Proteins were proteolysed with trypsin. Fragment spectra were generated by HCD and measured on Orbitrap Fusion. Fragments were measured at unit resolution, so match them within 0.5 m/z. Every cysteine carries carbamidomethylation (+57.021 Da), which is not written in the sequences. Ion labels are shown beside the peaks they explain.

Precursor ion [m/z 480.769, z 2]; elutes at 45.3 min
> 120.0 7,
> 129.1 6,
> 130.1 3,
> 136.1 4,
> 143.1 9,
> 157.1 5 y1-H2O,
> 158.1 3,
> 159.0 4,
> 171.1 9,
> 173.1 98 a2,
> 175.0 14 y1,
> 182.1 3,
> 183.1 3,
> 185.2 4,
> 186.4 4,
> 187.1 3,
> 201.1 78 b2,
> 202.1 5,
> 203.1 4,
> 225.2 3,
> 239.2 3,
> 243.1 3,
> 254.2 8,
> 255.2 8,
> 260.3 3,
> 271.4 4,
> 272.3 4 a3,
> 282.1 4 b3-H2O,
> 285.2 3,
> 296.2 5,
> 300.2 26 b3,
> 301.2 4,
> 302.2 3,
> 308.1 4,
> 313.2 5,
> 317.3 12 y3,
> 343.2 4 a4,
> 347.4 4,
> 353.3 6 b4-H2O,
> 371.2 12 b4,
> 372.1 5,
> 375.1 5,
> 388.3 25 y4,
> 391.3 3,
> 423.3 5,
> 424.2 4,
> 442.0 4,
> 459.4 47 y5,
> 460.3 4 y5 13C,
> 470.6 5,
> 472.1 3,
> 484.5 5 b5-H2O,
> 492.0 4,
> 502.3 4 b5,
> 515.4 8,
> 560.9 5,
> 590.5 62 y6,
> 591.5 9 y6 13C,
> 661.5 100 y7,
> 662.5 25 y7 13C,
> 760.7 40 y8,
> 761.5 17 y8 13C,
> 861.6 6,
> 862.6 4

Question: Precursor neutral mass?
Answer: The calculation (m/z − 1.00728) × 2 returns 959.523 Da.

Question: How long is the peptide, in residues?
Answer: Residues: 10.

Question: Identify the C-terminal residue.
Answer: The residue is arginine (R).

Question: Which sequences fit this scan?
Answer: SLVAMAAAAR
Assignment confidence: 99%
Close rivals: nothing close

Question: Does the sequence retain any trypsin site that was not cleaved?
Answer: None present.

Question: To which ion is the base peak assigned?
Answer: Ion y7 is the peak at m/z 661.5: the last 7 residues (AMAAAAR), charge 1+.

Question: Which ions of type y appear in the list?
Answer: y1, y3, y4, y5, y6, y7 and y8.